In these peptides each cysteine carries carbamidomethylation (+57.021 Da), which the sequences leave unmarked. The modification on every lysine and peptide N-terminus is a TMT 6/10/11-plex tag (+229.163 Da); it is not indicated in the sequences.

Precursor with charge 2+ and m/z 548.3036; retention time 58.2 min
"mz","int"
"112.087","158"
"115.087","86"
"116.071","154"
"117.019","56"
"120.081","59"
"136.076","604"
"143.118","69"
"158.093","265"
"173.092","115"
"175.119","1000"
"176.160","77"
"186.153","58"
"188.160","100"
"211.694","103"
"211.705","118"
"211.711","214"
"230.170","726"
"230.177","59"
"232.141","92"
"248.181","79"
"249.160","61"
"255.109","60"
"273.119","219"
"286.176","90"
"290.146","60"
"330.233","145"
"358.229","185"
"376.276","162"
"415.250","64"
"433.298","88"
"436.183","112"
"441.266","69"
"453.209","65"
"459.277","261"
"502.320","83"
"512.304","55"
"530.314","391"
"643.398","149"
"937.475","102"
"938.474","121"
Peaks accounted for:
175.119 y1 +R
290.146 y2 +D
453.209 y3 +Y
358.229 b1 +Q
459.277 b2 +T
530.314 b3 +A
643.398 b4 +L
158.093 y1-NH3
273.119 y2-NH3
436.183 y3-NH3
441.266 b2-H2O
512.304 b3-H2O
330.233 a1
502.320 a3
173.092 TA internal
286.176 TAL internal
112.087 immonium R-NH3
136.076 immonium Y
230.170 cleaved tag
Candidates:
* QTALYDR (prob. 99%)
Precursor error: +0.3 ppm; Backbone bonds with an ion: 6 of 6; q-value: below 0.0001; Source protein: Transcription factor (stwl, Q24156); Protein positions: 18-24; Neutral mass: 1094.593 Da; Order not fixed by the main ion series: none

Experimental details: organism=Drosophila melanogaster. iPOND (isolation of proteins on nascent DNA) coupled to TMT quantitative proteomics was used to identify replication fork-associated proteins in post-MZT Drosophila embryos and cultured S2 cells. EdU pulse-labelled samples were compared with thymidine chase controls across biological replicates multiplexed in one TMT experiment per system. Sample conditions: material: whole embryos; time: 3-5 h after egg laying (post-MZT); extract: iPOND streptavidin pull-down of EdU-labelled nascent chromatin; multiplexed conditions: EdU pulse and thymidine chase replicates. Proteolytic enzyme: trypsin. Fragmented by HCD.